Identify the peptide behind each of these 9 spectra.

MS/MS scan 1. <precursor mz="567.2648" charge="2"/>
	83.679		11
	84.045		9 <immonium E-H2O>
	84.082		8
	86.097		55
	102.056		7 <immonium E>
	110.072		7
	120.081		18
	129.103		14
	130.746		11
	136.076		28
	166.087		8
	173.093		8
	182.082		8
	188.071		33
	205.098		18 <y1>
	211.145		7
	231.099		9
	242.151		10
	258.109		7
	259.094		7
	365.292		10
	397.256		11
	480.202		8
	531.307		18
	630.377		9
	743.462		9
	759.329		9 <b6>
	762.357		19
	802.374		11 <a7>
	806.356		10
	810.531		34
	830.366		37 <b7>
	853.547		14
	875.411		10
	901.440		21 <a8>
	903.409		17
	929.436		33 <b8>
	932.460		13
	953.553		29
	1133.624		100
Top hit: RETEENAVW, 90%
Chemical formula: C48H72N14O18
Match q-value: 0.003
Taxon: Homo sapiens

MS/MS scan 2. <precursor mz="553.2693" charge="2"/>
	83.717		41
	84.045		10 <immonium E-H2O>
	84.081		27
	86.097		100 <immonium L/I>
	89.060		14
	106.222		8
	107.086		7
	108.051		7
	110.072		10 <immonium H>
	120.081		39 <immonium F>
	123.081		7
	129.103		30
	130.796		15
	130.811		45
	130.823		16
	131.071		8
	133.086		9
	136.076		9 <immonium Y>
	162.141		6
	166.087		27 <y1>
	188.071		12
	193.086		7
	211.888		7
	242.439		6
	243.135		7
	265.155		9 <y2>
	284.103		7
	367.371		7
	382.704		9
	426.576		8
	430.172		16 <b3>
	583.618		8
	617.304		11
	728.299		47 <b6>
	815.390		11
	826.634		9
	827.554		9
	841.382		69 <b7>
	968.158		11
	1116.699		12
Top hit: YHEPSNLVF, 99%
Chemical formula: C52H72N12O15
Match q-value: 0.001
Taxon: Homo sapiens

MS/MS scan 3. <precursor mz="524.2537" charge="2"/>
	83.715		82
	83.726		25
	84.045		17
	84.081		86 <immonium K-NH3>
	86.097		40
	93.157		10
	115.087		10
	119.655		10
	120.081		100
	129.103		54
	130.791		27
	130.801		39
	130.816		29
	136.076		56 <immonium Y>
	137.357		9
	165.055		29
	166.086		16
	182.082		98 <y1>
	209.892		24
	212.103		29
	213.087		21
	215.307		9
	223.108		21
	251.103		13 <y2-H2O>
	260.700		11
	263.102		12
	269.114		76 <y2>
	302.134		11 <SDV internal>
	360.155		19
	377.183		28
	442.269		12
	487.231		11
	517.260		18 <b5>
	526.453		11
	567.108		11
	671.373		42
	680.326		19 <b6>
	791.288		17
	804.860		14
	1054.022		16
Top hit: KSSDVYVSY, 99%
Chemical formula: C47H70N10O17
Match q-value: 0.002
Taxon: Homo sapiens

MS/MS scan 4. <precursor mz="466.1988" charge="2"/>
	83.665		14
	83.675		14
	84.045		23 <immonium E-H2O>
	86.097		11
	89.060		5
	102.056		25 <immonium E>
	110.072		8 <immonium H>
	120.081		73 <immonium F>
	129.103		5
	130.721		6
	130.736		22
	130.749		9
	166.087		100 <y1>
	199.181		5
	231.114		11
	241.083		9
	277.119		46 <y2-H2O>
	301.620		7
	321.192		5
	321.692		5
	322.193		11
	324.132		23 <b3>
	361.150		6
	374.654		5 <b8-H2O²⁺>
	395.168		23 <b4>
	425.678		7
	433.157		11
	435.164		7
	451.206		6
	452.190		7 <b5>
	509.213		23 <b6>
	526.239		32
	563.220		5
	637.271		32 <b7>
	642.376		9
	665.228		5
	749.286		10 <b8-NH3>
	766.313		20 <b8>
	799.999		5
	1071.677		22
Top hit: GEHAGGQEF, 99%
Chemical formula: C39H54N12O15
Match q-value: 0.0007
Taxon: Homo sapiens

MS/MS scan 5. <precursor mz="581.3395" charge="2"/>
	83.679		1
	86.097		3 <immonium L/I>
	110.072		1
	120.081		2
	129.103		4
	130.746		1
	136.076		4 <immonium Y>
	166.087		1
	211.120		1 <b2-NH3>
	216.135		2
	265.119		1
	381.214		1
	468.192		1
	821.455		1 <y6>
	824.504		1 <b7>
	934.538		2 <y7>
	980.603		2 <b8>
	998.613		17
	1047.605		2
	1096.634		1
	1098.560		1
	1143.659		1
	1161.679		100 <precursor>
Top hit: ARILIQERY, 90%
Chemical formula: C52H88N16O14
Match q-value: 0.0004
Taxon: Homo sapiens

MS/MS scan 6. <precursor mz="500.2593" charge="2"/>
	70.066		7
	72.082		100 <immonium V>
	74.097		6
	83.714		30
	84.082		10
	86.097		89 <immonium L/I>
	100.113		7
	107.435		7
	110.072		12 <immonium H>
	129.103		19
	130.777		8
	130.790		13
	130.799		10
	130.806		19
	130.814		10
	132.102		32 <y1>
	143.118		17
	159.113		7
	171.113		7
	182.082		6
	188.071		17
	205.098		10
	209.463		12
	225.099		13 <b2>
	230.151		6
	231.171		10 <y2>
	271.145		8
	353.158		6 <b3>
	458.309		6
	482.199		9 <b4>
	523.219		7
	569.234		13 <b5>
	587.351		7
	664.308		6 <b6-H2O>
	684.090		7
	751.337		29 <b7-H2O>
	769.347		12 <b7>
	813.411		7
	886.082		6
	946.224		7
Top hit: SHQESLSVL, 99%
Chemical formula: C42H70N12O16
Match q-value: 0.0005
Taxon: Homo sapiens

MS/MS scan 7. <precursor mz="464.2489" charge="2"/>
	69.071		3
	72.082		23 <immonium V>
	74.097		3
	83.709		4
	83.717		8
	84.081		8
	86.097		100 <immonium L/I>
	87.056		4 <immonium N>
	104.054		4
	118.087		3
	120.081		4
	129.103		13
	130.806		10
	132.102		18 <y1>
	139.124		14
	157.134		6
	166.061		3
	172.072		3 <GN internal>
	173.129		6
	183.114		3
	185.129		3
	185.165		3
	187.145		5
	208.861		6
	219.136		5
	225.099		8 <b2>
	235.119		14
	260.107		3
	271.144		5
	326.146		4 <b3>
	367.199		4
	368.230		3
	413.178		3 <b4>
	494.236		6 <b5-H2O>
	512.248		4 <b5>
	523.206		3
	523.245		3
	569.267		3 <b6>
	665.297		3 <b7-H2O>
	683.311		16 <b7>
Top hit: SHTSVGNIL, 99%
Chemical formula: C39H66N12O14
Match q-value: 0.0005

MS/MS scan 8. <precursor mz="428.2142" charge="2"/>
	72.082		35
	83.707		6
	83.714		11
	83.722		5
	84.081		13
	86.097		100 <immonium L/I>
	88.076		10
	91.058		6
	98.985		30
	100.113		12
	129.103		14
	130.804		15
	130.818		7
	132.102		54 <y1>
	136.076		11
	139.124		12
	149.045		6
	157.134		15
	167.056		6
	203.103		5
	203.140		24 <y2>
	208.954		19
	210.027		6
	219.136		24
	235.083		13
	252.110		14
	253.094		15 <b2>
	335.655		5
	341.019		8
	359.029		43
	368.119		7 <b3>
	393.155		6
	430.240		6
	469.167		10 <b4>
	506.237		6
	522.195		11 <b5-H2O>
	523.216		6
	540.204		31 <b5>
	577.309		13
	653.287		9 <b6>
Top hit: DHDTAIAL, 99%
Chemical formula: C36H58N10O14
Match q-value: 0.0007
Taxon: Homo sapiens

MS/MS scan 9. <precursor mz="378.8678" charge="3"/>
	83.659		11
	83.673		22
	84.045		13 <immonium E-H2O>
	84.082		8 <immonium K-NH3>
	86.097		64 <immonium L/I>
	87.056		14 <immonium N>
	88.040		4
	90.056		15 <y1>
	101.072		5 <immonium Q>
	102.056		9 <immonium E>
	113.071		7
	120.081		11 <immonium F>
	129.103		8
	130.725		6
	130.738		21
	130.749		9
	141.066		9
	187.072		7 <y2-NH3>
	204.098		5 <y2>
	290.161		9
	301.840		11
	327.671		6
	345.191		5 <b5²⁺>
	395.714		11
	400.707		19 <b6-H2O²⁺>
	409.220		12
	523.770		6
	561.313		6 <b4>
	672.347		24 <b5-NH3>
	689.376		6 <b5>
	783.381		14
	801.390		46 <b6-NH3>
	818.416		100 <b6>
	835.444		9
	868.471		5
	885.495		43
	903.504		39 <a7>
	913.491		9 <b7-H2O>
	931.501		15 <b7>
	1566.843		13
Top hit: KRFEQEINA, 99%
Chemical formula: C49H79N15O16
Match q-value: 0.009
Taxon: Homo sapiens

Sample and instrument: Material from Homo sapiens was analysed. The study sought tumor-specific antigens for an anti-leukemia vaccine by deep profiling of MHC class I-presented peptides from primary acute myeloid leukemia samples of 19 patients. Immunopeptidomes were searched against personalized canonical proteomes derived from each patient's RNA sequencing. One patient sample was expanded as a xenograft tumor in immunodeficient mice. Keep in mind that nobody digested this sample with a protease before measuring it. Data were collected on Q Exactive HF.